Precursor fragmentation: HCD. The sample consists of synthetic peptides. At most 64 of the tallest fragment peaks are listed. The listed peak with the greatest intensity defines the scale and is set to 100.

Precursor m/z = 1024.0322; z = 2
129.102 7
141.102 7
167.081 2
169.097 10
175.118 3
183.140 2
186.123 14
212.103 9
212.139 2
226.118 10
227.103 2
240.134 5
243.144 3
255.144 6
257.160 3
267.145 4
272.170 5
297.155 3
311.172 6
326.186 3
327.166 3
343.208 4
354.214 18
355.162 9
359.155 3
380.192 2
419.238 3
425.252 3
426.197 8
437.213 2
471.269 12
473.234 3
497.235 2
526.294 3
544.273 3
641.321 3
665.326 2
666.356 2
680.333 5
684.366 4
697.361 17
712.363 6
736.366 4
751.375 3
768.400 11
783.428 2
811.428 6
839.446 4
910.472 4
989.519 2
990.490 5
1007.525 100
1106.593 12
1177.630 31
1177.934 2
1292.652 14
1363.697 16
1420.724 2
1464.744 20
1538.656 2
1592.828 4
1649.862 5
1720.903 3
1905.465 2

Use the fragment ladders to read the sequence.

Precursor (2+) at m/z 1024.0322: neutral mass 2046.050 Da.

y series, C-terminal end first, starting from the mass of water plus a proton (19.018):
y1 175.118: +156.100 = R
y2 272.170: +97.052 = P
y3 343.208: +71.038 = A
y4 471.269: +128.061 = Q
y6 697.361: +226.092 = possibly E + P
y7 768.400: +71.039 = A
y9 910.472: +142.072 = tentatively A + A
y10 1007.525: +97.053 = P
y11 1106.593: +99.068 = V
y12 1177.630: +71.037 = A
y13 1292.652: +115.022 = D
y14 1363.697: +71.045 = A
y15 1464.744: +101.047 = T
y16 1592.828: +128.084 = K
y17 1649.862: +57.034 = G
y18 1720.903: +71.041 = A
Difference between MH+ and the last y ion: 326.15 = an open gap

Stepping through the b ions from the N-terminus, beginning from a proton (1.007):
b? 327.166: +326.159 = an open gap
b? 684.366: +357.200 = an open gap

Partial sequence: [gap 326.159]AGKTADAVP[gap 142.072]A[gap 226.092]QAPR.

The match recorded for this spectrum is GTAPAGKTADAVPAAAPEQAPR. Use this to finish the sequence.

- GTAP: calculated 326.159, observed 326.159
- AA: calculated 142.074, observed 142.072
- PE: calculated 226.095, observed 226.092
Peptide mass: 2046.049 Da (calculated).

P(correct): 0.99
Annotated peaks:
  175.118 y1 +R
  272.170 y2 +P
  343.208 y3 +A
  471.269 y4 +Q
  697.361 y6 +PE
  768.400 y7 +A
  910.472 y9 +AA
  1007.525 y10 +P
  1106.593 y11 +V
  1177.630 y12 +A
  1292.652 y13 +D
  1363.697 y14 +A
  1464.744 y15 +T
  1592.828 y16 +K
  1649.862 y17 +G
  1720.903 y18 +A
  327.166 b4
  684.366 b8
  255.144 y2-NH3
  326.186 y3-NH3
  680.333 y6-NH3
  751.375 y7-NH3
  989.519 y10-H2O
  990.490 y10-NH3
  212.103 b3-H2O
  380.192 b5-H2O
  437.213 b6-H2O
  666.356 b8-H2O
  141.102 AP-CO internal
  169.097 AP internal
  186.123 GK internal
  226.118 PAG internal
  227.103 PE internal
  240.134 APA internal
  257.160 AGK internal
  297.155 QAP internal
  311.172 PAAA internal
  354.214 PAGK internal
  355.162 PEQ internal
  359.155 TADA internal
  426.197 APEQ internal
  526.294 PAGKTA internal